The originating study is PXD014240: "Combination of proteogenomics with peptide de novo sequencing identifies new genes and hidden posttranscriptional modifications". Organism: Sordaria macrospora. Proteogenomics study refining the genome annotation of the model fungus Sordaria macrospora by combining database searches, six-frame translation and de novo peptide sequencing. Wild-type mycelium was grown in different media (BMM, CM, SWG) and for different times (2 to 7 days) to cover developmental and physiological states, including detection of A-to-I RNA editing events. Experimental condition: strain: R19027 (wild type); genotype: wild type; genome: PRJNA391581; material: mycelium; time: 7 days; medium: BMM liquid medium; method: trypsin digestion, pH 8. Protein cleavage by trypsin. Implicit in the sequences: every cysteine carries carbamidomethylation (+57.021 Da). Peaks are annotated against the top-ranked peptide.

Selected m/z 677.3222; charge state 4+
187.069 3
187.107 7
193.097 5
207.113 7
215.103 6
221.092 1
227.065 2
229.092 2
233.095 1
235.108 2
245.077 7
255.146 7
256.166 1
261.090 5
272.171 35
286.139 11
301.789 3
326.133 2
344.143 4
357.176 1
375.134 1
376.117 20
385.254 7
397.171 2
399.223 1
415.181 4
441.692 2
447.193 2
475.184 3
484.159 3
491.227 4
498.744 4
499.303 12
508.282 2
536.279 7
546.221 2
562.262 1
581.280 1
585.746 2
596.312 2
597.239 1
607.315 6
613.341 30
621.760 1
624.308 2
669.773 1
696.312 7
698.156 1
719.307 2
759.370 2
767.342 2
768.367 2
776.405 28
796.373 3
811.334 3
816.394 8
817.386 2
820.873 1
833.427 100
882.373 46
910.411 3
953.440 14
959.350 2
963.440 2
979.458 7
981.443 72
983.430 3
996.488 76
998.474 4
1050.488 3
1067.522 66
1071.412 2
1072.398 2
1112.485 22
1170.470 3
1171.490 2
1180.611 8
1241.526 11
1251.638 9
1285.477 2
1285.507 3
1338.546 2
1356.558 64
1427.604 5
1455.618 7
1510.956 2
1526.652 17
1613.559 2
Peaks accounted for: b2 (187.07); internal-DV-CO (187.11); internal-YG-CO (193.10); internal-AY-CO (207.11); internal-DV (215.10); internal-YG (221.09); internal-ED-H2O (227.07); internal-NN (229.09); internal-ME-CO (233.10); internal-AY (235.11); internal-ED (245.08); y2-NH3 (255.15); internal-AIA (256.17); internal-ME (261.09); y2 (272.17); b3 (286.14); internal-EDV-H2O (326.13); internal-EDV (344.14); internal-CDV (375.13); internal-MED (376.12); y3 (385.25); b4 (399.22); internal-EDVA (415.18); b8²⁺ (441.69); internal-DVME (475.18); internal-HACD (484.16); b9²⁺ (491.23); y8²⁺ (498.74); y4 (499.30); b5 (536.28); y5-NH3 (596.31); b6 (607.32); y5 (613.34); b12-H2O²⁺ (669.77); b13-H2O²⁺ (719.31); y6-NH3 (759.37); b7 (767.34); y6 (776.41); y7-NH3 (816.39); y7 (833.43); b8 (882.37); b9-H2O (963.44); y8-NH3 (979.46); b9 (981.44); y8 (996.49); y18²⁺ (1050.49); y9 (1067.52); b10 (1112.49); y10 (1180.61); b11 (1241.53); y11 (1251.64); b12-H2O (1338.55); b12 (1356.56); b13 (1455.62); b14 (1526.65)
Possible peptides: {"ADVLHACDVMEDVAIAYGYNNLPR": "confident"}
Elemental formula: C117H180N32O38S2
Precursor error: +0.7 ppm
Explained intensity: 90%
Backbone bonds with an ion: 21 of 23
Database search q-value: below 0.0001
Taxon: Sordaria macrospora
Neutral mass: 2705.260 Da
Order not shown by the fragments: A1-D2, P23-R24